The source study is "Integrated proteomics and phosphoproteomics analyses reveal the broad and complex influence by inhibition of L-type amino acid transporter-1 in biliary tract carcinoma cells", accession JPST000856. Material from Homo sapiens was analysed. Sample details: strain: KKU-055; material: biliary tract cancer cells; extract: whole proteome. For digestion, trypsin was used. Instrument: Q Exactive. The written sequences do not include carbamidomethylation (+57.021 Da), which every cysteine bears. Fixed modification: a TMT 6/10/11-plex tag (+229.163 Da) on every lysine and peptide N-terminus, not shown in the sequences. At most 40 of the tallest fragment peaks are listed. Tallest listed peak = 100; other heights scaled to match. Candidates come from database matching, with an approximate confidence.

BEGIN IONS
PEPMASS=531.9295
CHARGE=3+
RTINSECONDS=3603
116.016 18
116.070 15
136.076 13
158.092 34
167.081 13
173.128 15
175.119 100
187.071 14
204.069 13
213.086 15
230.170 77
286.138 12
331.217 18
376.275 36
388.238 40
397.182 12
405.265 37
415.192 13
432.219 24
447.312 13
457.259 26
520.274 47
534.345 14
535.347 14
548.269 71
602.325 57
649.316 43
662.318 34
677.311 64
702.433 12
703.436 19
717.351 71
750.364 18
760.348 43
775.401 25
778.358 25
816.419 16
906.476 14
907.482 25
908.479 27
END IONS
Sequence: TGCETVDAVQER - 0.99
Modified residues: only the fixed ones; Molecular formula: C61[13C]4H109N18[15N]O25S; Error: -0.0 ppm; Intensity explained: 66%; Neutral mass: 1592.767 Da; Order taken from the database: A8-V9, Q10-E11
Explained peaks: y1-NH3 at 158.092, y1 at 175.119, int DA at 187.071, intact tag at 230.170, int VDA at 286.138, b1 at 331.217, b2 at 388.238, y3-NH3 at 415.192, y3 at 432.219, a3 at 520.274, b3 at 548.269, y5 at 602.325, a4 at 649.316, b4 at 677.311, y6 at 717.351, a5 at 750.364, b5-H2O at 760.348, b5 at 778.358, y7 at 816.419